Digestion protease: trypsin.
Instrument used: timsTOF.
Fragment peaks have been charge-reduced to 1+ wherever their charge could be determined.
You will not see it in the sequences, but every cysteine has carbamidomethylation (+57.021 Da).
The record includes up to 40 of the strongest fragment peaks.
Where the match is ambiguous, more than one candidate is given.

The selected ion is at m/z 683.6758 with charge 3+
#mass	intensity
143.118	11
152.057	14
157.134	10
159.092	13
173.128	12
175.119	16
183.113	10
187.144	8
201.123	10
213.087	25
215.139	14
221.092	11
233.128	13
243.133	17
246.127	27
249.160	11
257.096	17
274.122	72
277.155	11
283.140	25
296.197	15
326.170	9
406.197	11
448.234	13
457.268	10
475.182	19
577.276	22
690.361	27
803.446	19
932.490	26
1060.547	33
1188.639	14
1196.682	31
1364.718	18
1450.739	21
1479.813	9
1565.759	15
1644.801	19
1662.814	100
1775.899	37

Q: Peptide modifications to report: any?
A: No, nothing to report.

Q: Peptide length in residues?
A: 16 residues long.

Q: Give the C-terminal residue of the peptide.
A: Arginine (R).

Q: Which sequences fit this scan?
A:
1) LCLPDFDKQELLECIR, confident, 99%

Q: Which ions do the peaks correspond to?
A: 175.12 y1, 213.09 internal PD, 215.14 internal EL-CO, 243.13 internal EL, 246.13 a2, 274.12 b2, 326.17 internal LPD, 448.23 y3, 475.18 internal PDFD, 577.28 y4, 690.36 y5, 803.45 y6, 932.49 y7, 1060.55 y8, 1188.64 y9, 1450.74 y11, 1565.76 y12, 1644.80 y13-H2O, 1662.81 y13, 1775.90 y14